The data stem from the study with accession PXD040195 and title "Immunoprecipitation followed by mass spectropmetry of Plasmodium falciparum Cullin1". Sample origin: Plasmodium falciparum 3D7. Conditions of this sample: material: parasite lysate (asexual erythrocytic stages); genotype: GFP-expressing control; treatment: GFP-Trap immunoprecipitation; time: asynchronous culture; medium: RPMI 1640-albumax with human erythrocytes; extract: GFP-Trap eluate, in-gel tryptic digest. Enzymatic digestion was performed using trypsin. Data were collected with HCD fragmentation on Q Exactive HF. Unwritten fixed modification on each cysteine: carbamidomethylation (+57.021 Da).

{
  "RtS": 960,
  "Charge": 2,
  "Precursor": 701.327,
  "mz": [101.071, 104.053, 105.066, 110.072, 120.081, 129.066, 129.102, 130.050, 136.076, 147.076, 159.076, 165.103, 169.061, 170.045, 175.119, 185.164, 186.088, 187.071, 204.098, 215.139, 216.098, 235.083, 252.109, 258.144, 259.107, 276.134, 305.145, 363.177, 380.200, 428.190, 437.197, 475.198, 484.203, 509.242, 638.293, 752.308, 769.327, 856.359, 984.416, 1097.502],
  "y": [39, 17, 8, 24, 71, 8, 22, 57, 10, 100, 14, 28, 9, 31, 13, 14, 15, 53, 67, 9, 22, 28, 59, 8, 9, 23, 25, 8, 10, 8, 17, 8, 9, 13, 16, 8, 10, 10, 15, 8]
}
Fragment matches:
ion	m/z
y_1 +Q	147.076
y_2 +G	204.098
y_3 +T	305.145
b_2 +NH	252.109
b_3 +K	380.200
b_4 +E	509.242
b_5 +E	638.293
b_6 +M	769.327
b_7 +S	856.359
b_8 +Q	984.416
b_9 +L	1097.502
y_1-H2O	129.066
y_1-NH3	130.050
y_2-H2O	186.088
y_2-NH3	187.071
b_2-NH3	235.083
b_3-NH3	363.177
b_6-NH3	752.308
b_8-NH3^2	484.203
TG internal	159.076
LT internal	215.139
SQ internal	216.098
KE internal	258.144
Q immonium	101.071
M immonium	104.053
H immonium	110.072
Interpretation: NHKEEMSQLTGQ (confidence 0.99)
Mods: none | Elemental formula: C56H92N18O22S | Calculated mass: 1400.6354 Da | Intensity explained: 71% | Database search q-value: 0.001 | Protein: Keratin, type I cytoskeletal 9 (KRT9, P35527) | Organism: Homo sapiens | Termini: one end was not made by the enzyme